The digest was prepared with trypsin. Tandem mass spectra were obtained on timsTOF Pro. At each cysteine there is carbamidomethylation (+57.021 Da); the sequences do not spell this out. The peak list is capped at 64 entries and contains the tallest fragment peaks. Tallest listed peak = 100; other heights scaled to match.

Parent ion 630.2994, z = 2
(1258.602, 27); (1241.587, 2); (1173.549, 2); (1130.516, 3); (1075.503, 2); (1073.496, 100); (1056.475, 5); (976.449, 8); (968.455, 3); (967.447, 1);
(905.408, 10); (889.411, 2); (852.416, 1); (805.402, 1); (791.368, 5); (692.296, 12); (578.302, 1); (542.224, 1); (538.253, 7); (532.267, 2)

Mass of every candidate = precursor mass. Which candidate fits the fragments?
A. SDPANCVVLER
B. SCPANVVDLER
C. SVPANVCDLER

(C)
The counts of b and y ions that match are 0 for A, 1 for B and 6 for C.

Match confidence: high
Fragment matches:
| m/z | ion |
|---|---|
| 532.267 | y4 |
| 692.296 | y5 +C |
| 791.368 | y6 +V |
| 905.408 | y7 +N |
| 976.449 | y8 +A |
| 1073.496 | y9 +P |
| 1056.475 | y9-17 |
Further peaks fit a co-eluting peptide: KYDGIVECFK (2+, m/z 629.81): b7 805.402, y7 852.416, y8 967.447, y9 1130.516